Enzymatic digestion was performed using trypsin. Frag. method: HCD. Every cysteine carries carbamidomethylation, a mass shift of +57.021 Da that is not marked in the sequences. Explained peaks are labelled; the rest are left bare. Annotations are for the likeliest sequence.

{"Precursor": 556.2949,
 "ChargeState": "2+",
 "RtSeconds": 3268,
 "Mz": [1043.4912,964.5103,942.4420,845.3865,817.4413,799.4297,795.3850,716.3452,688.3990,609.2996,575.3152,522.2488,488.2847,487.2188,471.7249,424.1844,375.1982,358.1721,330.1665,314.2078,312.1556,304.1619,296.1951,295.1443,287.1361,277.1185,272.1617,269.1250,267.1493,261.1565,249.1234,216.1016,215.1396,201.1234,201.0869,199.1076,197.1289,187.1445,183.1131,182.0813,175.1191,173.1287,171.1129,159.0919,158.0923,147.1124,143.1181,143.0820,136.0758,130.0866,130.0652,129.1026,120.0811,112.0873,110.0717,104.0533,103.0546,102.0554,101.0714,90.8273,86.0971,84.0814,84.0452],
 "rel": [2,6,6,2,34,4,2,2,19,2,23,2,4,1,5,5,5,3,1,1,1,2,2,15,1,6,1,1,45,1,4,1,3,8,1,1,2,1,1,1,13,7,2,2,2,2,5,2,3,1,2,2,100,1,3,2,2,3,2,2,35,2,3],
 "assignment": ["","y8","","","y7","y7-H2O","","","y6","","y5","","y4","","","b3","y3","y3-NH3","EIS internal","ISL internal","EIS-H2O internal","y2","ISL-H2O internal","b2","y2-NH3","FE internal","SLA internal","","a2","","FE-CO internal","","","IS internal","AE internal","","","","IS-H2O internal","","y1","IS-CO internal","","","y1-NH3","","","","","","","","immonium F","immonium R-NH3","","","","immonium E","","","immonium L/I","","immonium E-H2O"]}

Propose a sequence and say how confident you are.
1) FFEISLAER: near certain, 99%

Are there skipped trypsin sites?
None were missed.

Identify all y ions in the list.
y1, y2, y3, y4, y5, y6, y7 and y8.

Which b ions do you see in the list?
b2 and b3.